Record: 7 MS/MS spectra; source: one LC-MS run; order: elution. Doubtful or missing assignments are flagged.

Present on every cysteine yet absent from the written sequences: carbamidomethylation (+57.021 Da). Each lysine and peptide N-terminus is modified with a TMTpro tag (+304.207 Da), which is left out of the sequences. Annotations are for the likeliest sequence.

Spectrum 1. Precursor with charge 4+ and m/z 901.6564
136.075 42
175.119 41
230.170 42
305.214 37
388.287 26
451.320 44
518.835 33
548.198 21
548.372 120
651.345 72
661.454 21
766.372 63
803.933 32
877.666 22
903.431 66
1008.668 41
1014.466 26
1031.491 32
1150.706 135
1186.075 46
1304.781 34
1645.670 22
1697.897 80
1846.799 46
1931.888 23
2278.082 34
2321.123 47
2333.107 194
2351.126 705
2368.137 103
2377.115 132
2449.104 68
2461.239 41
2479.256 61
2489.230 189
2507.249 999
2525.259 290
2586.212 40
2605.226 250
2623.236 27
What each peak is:
m/z 175.12: y1 +R
m/z 651.35: y5
m/z 766.37: y6 +D
m/z 903.43: y7 +H
m/z 1031.49: y8 +Q
m/z 518.84: b4(2+)
m/z 1150.71: b5 +N
m/z 1304.78: b7 +PG
m/z 1697.90: b10 +YDD
m/z 1014.47: y8-NH3
m/z 1645.67: y14-H3PO4
m/z 136.08: Y immonium
m/z 305.21: whole tag
Hits:
  KEGINPGYDDYADS[Phospho]DEDQHDAYLER - 85%
  KEGINPGYDDY[Phospho]ADSDEDQHDAYLER - 5%
The site of the modification is ambiguous.
Mods: phosphorylation on S14
Calculated mass: 3602.5972 Da
Precursor neutral mass: 3602.596 Da

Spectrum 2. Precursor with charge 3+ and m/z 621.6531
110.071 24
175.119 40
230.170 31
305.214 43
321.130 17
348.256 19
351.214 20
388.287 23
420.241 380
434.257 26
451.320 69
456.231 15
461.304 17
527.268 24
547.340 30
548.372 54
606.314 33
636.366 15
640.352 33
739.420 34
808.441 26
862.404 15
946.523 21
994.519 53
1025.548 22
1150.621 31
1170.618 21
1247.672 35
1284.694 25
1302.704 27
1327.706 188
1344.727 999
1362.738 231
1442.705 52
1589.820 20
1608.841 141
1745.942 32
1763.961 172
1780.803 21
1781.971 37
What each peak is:
m/z 175.12: y1 +R
m/z 456.23: y4 +GHS
m/z 527.27: y5 +A
m/z 640.35: y6 +L
m/z 739.42: y7 +V
m/z 1442.71: y12
m/z 420.24: b1 +D
m/z 808.44: y8-H3PO4
m/z 994.52: y9-H3PO4
m/z 1150.62: y10-H3PO4
m/z 1247.67: y11-H3PO4
m/z 1344.73: y12-H3PO4
m/z 1025.55: b6-H3PO4
m/z 351.21: int(PPR)
m/z 110.07: H immonium
m/z 305.21: whole tag
Hits:
  DPPRWS[Phospho]VLAGHSR at M+1 - 99%
Mods: phosphorylation on S6
Calculated mass: 1860.9321 Da
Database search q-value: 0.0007
Precursor neutral mass: 1861.937 Da (M+1 peak)

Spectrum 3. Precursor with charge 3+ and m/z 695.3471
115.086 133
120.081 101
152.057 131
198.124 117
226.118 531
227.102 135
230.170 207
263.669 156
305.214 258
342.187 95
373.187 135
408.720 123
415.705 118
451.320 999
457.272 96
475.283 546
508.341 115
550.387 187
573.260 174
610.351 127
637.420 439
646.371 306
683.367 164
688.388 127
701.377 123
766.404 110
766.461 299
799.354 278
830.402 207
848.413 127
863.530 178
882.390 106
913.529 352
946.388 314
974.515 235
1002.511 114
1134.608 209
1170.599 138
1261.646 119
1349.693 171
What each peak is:
m/z 451.32: y1 +K
m/z 550.39: y2 +V
m/z 637.42: y3 +S
m/z 766.46: y4 +E
m/z 913.53: y5 +F
m/z 457.27: y5(2+)
m/z 573.26: b2 +ST[Phospho]
m/z 799.35: b4 +PE
m/z 946.39: b5 +M[Oxidation]
m/z 475.28: b2-H3PO4
m/z 701.38: b4-H3PO4
m/z 848.41: b5-H3PO4
m/z 882.39: b5-CH4SO
m/z 198.12: int(PQ-CO)
m/z 226.12: int(PQ)
m/z 227.10: int(PE)
m/z 373.19: int(PQF)
m/z 120.08: F immonium
m/z 305.21: whole tag
Hits:
  ST[Phospho]PEM[Oxidation]PQFESVK - 70%
  S[Phospho]TPEM[Oxidation]PQFESVK - 30%
The site of the modification is ambiguous.
Precursor neutral mass: 2083.019 Da

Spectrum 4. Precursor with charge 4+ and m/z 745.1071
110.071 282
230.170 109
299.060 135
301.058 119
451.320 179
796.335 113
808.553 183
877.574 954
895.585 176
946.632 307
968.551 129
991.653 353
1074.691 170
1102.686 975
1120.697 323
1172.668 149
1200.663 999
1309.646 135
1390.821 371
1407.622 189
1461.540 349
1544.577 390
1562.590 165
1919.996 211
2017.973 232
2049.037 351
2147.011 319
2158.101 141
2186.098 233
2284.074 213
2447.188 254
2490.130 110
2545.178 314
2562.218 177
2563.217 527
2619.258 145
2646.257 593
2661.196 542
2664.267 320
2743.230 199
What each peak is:
m/z 968.55: y9
m/z 1407.62: b10
m/z 2147.01: y21-H3PO4
m/z 1309.65: b10-H3PO4
m/z 796.34: b12-H2O(2+)
m/z 110.07: H immonium
Hits:
  TQAQHS[Phospho]SPGEMASSPQ[Deamidated]GLDNPALLR - 30%
  TQAQHSS[Phospho]PGEMASSPQGLDNPALLR at M+1 - 5%
Precursor neutral mass: 2976.399 Da

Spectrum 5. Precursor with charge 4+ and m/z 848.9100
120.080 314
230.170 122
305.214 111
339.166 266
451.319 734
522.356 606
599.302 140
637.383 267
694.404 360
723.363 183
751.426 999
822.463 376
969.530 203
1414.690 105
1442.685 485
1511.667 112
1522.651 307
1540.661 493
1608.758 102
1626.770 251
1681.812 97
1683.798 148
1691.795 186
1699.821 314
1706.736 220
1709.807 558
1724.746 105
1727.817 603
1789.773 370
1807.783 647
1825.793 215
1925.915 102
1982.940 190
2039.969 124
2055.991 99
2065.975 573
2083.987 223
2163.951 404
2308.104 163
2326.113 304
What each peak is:
m/z 451.32: y1 +K
m/z 522.36: y2 +A
m/z 637.38: y3 +D
m/z 694.40: y4 +G
m/z 751.43: y5 +G
m/z 822.46: y6 +A
m/z 969.53: y7 +F
m/z 1540.66: b10
m/z 1724.75: b12 +PS
m/z 1825.79: b13 +T
m/z 723.36: b4-H3PO4
m/z 1442.69: b10-H3PO4
m/z 1522.65: b10-H2O
m/z 1626.77: b12-H3PO4
m/z 1706.74: b12-H2O
m/z 1727.82: b13-H3PO4
m/z 1807.78: b13-H2O
m/z 1925.92: b15-H3PO4
m/z 1982.94: b16-H3PO4
m/z 2083.99: b17-H3PO4
m/z 2163.95: b17-H2O
m/z 2326.11: b19-H3PO4
m/z 599.30: int(PTGTLE)
m/z 120.08: F immonium
m/z 305.21: whole tag
Hits:
  SFS[Phospho]DEREFSAPSTPTGTLEFAGGDAK - 80%
  S[Phospho]FSDEREFSAPSTPTGTLEFAGGDAK - 15%
The site of the modification is ambiguous.
Precursor neutral mass: 3391.611 Da

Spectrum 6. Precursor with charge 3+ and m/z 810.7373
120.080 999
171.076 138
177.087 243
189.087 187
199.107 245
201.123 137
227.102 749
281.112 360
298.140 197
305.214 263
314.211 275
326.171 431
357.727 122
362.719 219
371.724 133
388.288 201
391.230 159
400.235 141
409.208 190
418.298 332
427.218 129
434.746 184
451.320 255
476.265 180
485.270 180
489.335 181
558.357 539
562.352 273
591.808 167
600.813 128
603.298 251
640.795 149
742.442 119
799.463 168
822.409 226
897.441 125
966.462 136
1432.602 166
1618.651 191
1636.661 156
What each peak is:
m/z 177.09: y2 +SA
m/z 603.30: y6
m/z 418.30: b1 +L
m/z 489.34: b2 +A
m/z 897.44: b6
m/z 558.36: b3-H3PO4
m/z 742.44: b5-H3PO4
m/z 822.41: b5-H2O
m/z 799.46: b6-H3PO4
m/z 966.46: b7-H2O
m/z 298.14: int(APE)
m/z 326.17: int(PEV)
m/z 427.22: int(PEVT)
m/z 305.21: whole tag
Hits:
  LAS[Phospho]PSGSTSSGLEVVAPEVTSA - 90%
Mods: phosphorylation on S3
Calculated mass: 2429.1899 Da
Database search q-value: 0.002
Precursor neutral mass: 2429.190 Da

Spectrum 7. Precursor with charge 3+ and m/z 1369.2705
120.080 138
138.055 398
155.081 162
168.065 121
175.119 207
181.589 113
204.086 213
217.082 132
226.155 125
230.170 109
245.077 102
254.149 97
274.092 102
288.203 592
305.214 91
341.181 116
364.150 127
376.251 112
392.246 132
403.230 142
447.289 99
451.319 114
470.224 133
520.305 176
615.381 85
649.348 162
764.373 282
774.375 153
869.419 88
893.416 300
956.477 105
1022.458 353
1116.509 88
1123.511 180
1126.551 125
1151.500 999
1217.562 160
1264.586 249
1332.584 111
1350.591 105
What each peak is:
m/z 175.12: y1 +R
m/z 288.20: y2 +L
m/z 403.23: y3 +D
m/z 774.38: y6 +NQE
m/z 392.25: b1 +S
m/z 520.31: b2 +Q
m/z 649.35: b3 +E
m/z 764.37: b4 +D
m/z 893.42: b5 +E
m/z 1022.46: b6 +E
m/z 1151.50: b7 +E
m/z 1264.59: b8 +I
m/z 956.48: y8-H3PO4
m/z 1116.51: y9-H3PO4
m/z 1217.56: y10-H3PO4
m/z 1332.58: y11-H3PO4
m/z 1123.51: a7
m/z 155.08: int(PG)
m/z 217.08: int(SE)
m/z 245.08: int(ED)
m/z 254.15: int(PGV)
m/z 341.18: int(SPGV)
m/z 364.15: int(SEF)
m/z 470.22: int(PGVSE)
m/z 120.08: F immonium
m/z 305.21: whole tag
Hits:
  SQEDEEEISTSPGVSEFVSDAFDTCS[Phospho]LNQEDLR at M+1 - 85%
Mods: phosphorylation on S26
Calculated mass: 4103.7639 Da
Precursor neutral mass: 4104.790 Da (M+1 peak)

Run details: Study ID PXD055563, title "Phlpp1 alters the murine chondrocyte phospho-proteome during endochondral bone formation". The sample is from Mus musculus. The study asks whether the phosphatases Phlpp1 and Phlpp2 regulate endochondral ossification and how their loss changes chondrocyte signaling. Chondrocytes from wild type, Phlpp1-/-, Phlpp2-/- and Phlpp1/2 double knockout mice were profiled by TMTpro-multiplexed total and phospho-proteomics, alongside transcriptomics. Experimental condition: material: chondrocytes; extract: phosphopeptide enriched (Fe-NTA); fraction: 03. The sample was digested using trypsin. Instrument of acquisition: Orbitrap Fusion Lumos.